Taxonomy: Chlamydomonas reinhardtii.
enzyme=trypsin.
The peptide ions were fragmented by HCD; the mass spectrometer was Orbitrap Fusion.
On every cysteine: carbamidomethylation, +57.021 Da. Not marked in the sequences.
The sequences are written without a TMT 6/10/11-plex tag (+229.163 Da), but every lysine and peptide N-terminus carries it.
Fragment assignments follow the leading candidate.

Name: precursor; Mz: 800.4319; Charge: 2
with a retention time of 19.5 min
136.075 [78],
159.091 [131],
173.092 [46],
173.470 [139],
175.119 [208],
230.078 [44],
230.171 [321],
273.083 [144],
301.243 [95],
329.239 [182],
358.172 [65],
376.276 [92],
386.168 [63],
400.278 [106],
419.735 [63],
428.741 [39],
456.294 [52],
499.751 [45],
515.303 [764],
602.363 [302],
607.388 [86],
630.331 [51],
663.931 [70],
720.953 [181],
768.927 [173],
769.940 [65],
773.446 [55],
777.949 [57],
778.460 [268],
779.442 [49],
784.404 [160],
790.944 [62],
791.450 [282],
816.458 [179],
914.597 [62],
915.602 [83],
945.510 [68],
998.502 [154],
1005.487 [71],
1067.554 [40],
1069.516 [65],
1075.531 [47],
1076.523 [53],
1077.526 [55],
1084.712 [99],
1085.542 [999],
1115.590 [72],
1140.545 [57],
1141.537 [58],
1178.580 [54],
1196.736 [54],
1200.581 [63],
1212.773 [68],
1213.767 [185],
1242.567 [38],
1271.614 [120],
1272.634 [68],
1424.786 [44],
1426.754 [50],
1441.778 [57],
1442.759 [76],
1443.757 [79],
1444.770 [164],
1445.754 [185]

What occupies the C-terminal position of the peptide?
Arginine, i.e. R.

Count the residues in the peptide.
It contains 14 residues.

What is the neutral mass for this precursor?
Neutral mass: 1598.849 Da; formula: (m/z − 1.00728) × 2.

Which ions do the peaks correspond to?
mz,ion
175.119,y1
602.363,y6
816.458,y8
1200.581,y12
1271.614,y13
329.239,b1
400.278,b2
515.303,b3
784.404,b6
998.502,b8
1067.554,y11-18
301.243,a1
173.092,AT internal
230.171,cleaved tag

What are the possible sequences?
VADPGDVDAATALR
Estimated probability: 99%